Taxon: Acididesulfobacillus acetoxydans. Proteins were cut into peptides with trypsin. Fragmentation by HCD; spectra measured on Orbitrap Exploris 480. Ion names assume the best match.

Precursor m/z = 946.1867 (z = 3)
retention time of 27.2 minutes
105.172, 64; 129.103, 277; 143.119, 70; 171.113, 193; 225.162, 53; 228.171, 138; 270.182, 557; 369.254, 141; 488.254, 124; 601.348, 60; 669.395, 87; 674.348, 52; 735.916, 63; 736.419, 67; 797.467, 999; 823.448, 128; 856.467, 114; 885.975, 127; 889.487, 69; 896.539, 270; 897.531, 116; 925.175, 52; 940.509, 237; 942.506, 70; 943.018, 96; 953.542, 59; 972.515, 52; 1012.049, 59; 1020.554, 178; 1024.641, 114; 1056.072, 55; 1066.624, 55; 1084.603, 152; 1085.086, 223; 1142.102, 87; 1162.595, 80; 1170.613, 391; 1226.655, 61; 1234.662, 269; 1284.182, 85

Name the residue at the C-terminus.
Arginine (R)

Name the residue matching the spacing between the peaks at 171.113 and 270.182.
Subtraction gives 99.069, which matches the residue mass of valine (V) (99.068).

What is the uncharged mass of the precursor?
2835.538 Da, obtained as 3 × (m/z − 1.00728).

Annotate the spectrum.
488.254,y5
601.348,y6 +I
896.539,y9 +VPV
1024.641,y10 +K
735.916,y14²⁺
885.975,y17²⁺ +GQD
942.506,y18²⁺ +L
1056.072,y21²⁺ +AGV
1084.603,y22²⁺ +G
1142.102,y23²⁺ +D
1170.613,y24²⁺ +G
1234.662,y25²⁺ +K
1284.182,y26²⁺ +V
856.467,y26³⁺
889.487,y27³⁺ +V
171.113,b2 +AV
270.182,b3 +V
369.254,b4 +V
669.395,b7 +KGD
797.467,b9 +GA
953.542,b11 +GV
1066.624,b12 +L
1020.554,b21²⁺
1012.049,b21-NH3²⁺
143.119,a2
940.509,prec-NH3³⁺
228.171,int VK
736.419,y14²⁺ M+1

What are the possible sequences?
AVVVKGDGAGVLGQDANNFKVPVINAAGR - high, 99%